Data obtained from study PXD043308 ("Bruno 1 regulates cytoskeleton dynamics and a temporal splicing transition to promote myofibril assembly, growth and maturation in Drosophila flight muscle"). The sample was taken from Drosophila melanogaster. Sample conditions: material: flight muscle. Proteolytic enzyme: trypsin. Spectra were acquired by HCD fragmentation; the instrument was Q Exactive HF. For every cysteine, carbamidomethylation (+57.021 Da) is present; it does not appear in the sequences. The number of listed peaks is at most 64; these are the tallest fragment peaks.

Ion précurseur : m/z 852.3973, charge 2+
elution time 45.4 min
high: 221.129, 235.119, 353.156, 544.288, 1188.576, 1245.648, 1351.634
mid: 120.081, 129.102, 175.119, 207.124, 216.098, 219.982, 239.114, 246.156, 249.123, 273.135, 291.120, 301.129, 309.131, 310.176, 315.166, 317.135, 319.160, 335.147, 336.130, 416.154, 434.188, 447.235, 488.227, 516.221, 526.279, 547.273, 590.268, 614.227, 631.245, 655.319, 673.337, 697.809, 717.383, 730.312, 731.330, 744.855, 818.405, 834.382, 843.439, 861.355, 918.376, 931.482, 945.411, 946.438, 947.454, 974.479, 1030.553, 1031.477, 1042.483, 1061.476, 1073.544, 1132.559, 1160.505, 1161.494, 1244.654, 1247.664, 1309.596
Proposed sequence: NTHYDVMGLEPHYK - near certain, 99%
Mods: none
Theoretical neutral mass: 1702.7773 Da
Bonds covered: 11 of 13
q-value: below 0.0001
Protein match: Bent, isoform F (bt, D1YSG0)
Species: Drosophila melanogaster
Order not shown by the fragments: N1-T2, Y13-K14
What each peak is: 544.288 [y4] | 235.119 [int. PH] | 1351.634 [y11] | 353.156 [b3] | 1188.576 [y10] | 216.098 [b2] | 310.176 [y2] | 301.129 [int. HY] | 843.439 [y7] | 974.479 [y8] | 631.245 [b5] | 335.147 [b3-H2O] | 1160.505 [b10] | 730.312 [b6] | 1073.544 [y9] | 273.135 [int. HY-CO] | 744.855 [y12 2+] | 447.235 [y3] | 207.124 [int. PH-CO] | 516.221 [b4] | 861.355 [b7] | 673.337 [y5] | 129.102 [y1-H2O] | 918.376 [b8] | 526.279 [y4-H2O] | 416.154 [int. HYD] | 614.227 [b5-NH3] | 336.130 [b3-NH3] | 239.114 [int. TH] | 488.227 [a4] | 655.319 [y5-H2O] | 697.809 [b12 2+]